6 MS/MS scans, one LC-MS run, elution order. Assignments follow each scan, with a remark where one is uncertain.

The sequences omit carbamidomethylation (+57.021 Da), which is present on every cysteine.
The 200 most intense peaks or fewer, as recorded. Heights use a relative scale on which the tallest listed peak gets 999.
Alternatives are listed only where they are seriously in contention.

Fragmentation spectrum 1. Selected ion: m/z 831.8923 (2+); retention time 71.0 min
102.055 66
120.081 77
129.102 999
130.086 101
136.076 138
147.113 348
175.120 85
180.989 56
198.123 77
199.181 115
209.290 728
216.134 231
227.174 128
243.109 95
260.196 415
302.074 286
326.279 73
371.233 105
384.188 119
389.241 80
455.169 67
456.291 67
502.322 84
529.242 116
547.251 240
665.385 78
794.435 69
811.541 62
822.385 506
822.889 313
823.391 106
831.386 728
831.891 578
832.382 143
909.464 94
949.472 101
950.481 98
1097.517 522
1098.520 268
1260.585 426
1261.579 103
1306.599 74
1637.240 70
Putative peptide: EGSKYGMDEYLEIK selected as M+1 (high)
Mods: none; Cleavages seen: 9 of 13; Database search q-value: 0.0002
Fragment matches: 147.113 (y1 +K); 260.196 (y2 +I); 389.241 (y3 +E); 502.322 (y4 +L); 665.385 (y5 +Y); 794.435 (y6 +E); 909.464 (y7 +D); 1097.517 (y9 +GM); 1260.585 (y10 +Y); 129.102 (y1-H2O); 130.086 (y1-NH3); 371.233 (y3-H2O); 384.188 (b4-H2O); 547.251 (b5-H2O); 102.055 (a1); 822.385 (p-H2O++); 831.386 (p++); 198.123 (internal SK-H2O); 216.134 (internal SK); 136.076 (Y immonium); 822.889 (p-H2O++ isotope); 823.391 (p-H2O++ 2nd isotope); 831.891 (p++ isotope); 1098.520 (y9 isotope); 1261.579 (y10 isotope)

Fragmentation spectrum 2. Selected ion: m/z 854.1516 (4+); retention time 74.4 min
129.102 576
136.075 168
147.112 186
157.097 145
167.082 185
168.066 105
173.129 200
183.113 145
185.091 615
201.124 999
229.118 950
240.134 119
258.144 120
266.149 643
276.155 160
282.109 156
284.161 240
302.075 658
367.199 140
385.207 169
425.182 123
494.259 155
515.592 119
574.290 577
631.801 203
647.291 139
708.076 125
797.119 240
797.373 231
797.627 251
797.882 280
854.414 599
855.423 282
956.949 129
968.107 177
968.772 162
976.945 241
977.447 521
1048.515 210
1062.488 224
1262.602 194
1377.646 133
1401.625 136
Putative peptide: IDPSVTMMTVEEKPDVTYN[+0.9840]DVGGCKEQIEK (fairly high)
Mods: deamidation on N19; Cleavages seen: 8 of 29; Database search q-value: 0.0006; Protein: 26S proteasome regulatory subunit 7 homolog A (RPT1A, Q9SSB5)
Fragment matches: 147.112 (y1 +K); 276.155 (y2 +E); 1048.515 (y9); 574.290 (y10++ +V); 1262.602 (y11 +D); 631.801 (y11++); 976.945 (y17++); 968.107 (y25+++); 1062.488 (y28+++ +PSV); 797.119 (y28++++); 229.118 (b2 +ID); 129.102 (y1-H2O); 258.144 (y2-H2O); 494.259 (b5-H2O); 201.124 (a2); 157.097 (internal VG); 167.082 (internal PS-H2O); 185.091 (internal PS); 266.149 (internal PSV-H2O); 284.161 (internal PSV); 385.207 (internal PSVT); 647.291 (internal PSVTMM); 136.075 (Y immonium); 797.373 (y28++++ isotope); 797.627 (y28++++ 2nd isotope); 797.882 (y28++++ 3rd isotope); 977.447 (y17++ isotope)

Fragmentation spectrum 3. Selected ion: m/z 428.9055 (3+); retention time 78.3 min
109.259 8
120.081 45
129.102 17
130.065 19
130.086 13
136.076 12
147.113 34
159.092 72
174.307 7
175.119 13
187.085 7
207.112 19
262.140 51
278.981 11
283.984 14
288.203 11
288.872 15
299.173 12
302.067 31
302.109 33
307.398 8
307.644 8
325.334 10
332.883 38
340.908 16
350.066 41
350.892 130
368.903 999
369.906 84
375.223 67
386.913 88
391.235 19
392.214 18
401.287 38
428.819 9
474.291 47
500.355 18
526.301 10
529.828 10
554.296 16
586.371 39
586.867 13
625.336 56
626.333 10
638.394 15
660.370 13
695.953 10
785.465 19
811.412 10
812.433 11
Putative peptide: SFK[+28.0313]YAWVLDK (fairly high)
Mods: dimethylation on K3; Cleavages seen: 7 of 9
Fragment matches: 147.113 (y1 +K); 262.140 (y2 +D); 375.223 (y3 +L); 474.291 (y4 +V); 660.370 (y5 +W); 391.235 (b3 +SFK[+28.0313]); 554.296 (b4 +Y); 625.336 (b5 +A); 811.412 (b6 +W); 129.102 (y1-H2O); 130.086 (y1-NH3); 207.112 (a2); 526.301 (a4); 120.081 (F immonium); 136.076 (Y immonium); 159.092 (W immonium)

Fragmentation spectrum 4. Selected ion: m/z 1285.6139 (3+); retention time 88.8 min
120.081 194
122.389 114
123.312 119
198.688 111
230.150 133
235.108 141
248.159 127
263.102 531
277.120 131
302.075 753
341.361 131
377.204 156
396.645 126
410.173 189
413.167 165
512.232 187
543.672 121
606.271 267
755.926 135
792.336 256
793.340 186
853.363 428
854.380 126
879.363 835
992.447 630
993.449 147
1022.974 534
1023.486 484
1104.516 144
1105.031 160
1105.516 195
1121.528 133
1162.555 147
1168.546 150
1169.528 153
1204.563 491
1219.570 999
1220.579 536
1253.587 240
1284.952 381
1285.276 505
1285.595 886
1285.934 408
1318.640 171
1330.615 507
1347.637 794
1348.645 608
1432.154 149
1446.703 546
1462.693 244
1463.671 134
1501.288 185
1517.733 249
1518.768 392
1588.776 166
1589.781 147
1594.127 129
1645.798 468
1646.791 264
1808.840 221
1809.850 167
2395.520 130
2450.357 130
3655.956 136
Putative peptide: DFFEGKEPNKGVNPDEAVAYGAAVQGGILSGEGGDETK selected as M+2 (high)
Mods: none; Cleavages seen: 19 of 37; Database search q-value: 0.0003
Fragment matches: 248.159 (y2 +TK); 377.204 (y3 +E); 606.271 (y6 +GGD); 792.336 (y8 +GE); 879.363 (y9 +S); 992.447 (y10 +L); 1105.516 (y11 +I); 1162.555 (y12 +G); 1219.570 (y13 +G); 1347.637 (y14 +Q); 1446.703 (y15 +V); 1517.733 (y16 +A); 1588.776 (y17 +A); 1645.798 (y18 +G); 1808.840 (y19 +Y); 263.102 (b2 +DF); 410.173 (b3 +F); 853.363 (b7); 1462.693 (b13); 1022.974 (b19++); 1104.516 (b20++ +Y); 1168.546 (b22++ +GA); 1253.587 (b24++ +AV); 230.150 (y2-H2O); 1330.615 (y14-NH3); 235.108 (a2); 277.120 (internal FE); 413.167 (internal PDEA); 512.232 (internal PDEAV); 120.081 (F immonium); 793.340 (y8 isotope); 993.449 (y10 isotope); 1220.579 (y13 isotope); 1348.645 (y14 isotope); 1589.781 (y17 isotope); 1646.791 (y18 isotope); 1809.850 (y19 isotope)

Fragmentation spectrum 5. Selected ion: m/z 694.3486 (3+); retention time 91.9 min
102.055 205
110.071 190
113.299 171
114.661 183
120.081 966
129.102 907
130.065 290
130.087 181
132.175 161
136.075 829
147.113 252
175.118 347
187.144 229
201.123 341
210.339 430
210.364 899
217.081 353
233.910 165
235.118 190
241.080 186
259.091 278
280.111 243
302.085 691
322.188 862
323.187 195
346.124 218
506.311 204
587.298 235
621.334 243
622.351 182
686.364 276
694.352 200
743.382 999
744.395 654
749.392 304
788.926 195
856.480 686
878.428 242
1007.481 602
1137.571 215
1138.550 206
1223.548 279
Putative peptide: RAMDIVGISEEEQDAIFR selected as M+2 (high)
Mods: none; Cleavages seen: 11 of 17; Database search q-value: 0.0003
Fragment matches: 175.118 (y1 +R); 322.188 (y2 +F); 506.311 (y4 +AI); 621.334 (y5 +D); 749.392 (y6 +Q); 878.428 (y7 +E); 1007.481 (y8 +E); 1223.548 (y10 +SE); 587.298 (b5); 686.364 (b6 +V); 743.382 (b7 +G); 856.480 (b8 +I); 201.123 (internal IS); 217.081 (internal SE); 241.080 (internal EE-H2O); 259.091 (internal EE); 346.124 (internal SEE); 102.055 (E immonium); 120.081 (F immonium)

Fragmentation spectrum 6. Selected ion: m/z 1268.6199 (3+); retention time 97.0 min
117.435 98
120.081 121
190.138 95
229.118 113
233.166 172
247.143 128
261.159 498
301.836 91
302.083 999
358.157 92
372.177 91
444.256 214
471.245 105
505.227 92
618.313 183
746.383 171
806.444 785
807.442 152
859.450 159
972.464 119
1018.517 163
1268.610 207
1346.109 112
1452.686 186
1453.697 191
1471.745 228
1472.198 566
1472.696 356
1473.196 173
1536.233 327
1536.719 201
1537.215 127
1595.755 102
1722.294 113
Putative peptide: IFVEELGAPESSLLN[+0.9840]CVPKEDFGGGHPDPNLTYAK selected as M+2 (low)
Fragment matches: 806.444 (y7); 1018.517 (y9 +PD); 1472.198 (y27++); 1536.233 (y29++ +GA); 261.159 (b2 +IF); 618.313 (b5 +VEE); 859.450 (b8 +LGA); 1595.755 (b30-NH3++); 233.166 (a2); 229.118 (internal VE); 247.143 (internal FV); 372.177 (internal EEL); 471.245 (internal VEEL); 505.227 (internal FVEE); 120.081 (F immonium); 807.442 (y7 isotope); 1472.696 (y27++ isotope); 1473.196 (y27++ 2nd isotope)

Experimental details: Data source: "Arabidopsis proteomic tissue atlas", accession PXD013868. The biological source of the sample is Arabidopsis thaliana. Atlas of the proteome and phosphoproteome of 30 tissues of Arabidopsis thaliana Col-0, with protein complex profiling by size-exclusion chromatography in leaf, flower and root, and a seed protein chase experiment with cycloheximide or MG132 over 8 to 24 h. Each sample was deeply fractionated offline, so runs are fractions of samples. Sample details: strain: Columbia-0; genotype: wild type. The peptides come from proteins digested with trypsin. Fragmentation by HCD; spectra measured on Q Exactive HF.